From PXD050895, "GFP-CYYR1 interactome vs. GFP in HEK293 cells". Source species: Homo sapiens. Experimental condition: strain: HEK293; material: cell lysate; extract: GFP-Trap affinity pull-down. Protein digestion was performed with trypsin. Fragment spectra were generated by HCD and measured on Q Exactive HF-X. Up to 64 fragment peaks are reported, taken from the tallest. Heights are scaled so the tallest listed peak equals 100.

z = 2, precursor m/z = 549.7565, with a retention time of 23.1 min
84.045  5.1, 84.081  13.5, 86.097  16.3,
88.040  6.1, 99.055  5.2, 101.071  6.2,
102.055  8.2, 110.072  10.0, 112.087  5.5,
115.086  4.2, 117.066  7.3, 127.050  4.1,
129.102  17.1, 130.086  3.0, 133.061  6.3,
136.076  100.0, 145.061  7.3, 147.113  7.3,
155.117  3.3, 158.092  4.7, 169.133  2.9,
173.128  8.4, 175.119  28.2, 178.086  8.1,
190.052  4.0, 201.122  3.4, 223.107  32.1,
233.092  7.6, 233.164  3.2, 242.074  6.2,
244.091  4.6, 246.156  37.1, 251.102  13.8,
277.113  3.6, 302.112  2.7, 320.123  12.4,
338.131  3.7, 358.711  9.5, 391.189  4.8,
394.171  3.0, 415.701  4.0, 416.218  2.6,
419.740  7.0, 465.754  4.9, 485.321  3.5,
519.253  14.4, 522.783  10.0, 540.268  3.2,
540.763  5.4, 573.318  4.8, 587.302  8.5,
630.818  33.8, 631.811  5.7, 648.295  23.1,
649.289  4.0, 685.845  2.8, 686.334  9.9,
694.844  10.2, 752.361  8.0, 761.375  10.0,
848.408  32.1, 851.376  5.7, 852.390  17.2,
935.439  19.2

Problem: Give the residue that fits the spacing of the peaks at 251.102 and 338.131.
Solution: The spacing comes out at 87.029. That corresponds to serine (S), residue mass 87.032.

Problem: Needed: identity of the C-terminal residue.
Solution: Arginine, symbol R.

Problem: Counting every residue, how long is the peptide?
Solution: Residue count: 9.

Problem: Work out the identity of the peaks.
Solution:
84.045 → imm E-H2O
86.097 → imm L/I
101.071 → imm Q
102.055 → imm E
112.087 → imm R-NH3
136.076 → imm Y
158.092 → y1-NH3
173.128 → int. SL-CO
175.119 → y1
201.122 → int. SL
223.107 → a2
233.092 → b2-H2O
251.102 → b2
320.123 → b3-H2O
338.131 → b3
391.189 → y3
415.701 → y7-H2O 2+
519.253 → y4
648.295 → y5
761.375 → y6
848.408 → y7
935.439 → y8

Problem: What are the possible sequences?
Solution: YSSLEQSER (confidence 99%)

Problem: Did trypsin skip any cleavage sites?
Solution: It has none.